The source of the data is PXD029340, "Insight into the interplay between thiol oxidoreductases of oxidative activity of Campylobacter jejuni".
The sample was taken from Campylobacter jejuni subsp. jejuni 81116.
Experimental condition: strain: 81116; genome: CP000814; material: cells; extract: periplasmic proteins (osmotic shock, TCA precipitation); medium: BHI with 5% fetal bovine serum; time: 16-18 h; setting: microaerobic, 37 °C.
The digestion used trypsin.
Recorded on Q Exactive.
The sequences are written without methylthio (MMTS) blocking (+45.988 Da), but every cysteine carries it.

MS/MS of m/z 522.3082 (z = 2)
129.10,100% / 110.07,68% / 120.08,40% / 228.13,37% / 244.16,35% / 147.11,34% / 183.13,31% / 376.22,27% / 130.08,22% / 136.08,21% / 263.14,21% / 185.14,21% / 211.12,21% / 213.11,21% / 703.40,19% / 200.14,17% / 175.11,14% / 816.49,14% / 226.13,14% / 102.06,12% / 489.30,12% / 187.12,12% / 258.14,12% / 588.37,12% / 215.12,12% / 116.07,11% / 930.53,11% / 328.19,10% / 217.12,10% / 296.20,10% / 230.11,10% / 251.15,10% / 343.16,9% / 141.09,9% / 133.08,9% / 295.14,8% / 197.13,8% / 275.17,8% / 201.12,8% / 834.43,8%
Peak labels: y(1) (147.11), y(2) (275.17), y(3) (376.22), y(4) (489.30), y(5) (588.37), y(6) (703.40), y(7) (816.49), y(8) (930.53), b(2) (228.13), y(2)-NH3 (258.14), a(2) (200.14), int. IDV (328.19), int. NID (343.16)
Possible peptides: {"INIDVITQK": "almost certain"}
Formula: C46H82N12O15 | Precursor mass error: -0.4 ppm | Matched intensity: 28% | Cleavages seen: 8 of 8 | Protein: Pyruvate kinase (pyk, A0A3X8Y6M6) | Residues: 168-176 | Taxon: Campylobacter jejuni | Stretches of unproven order: none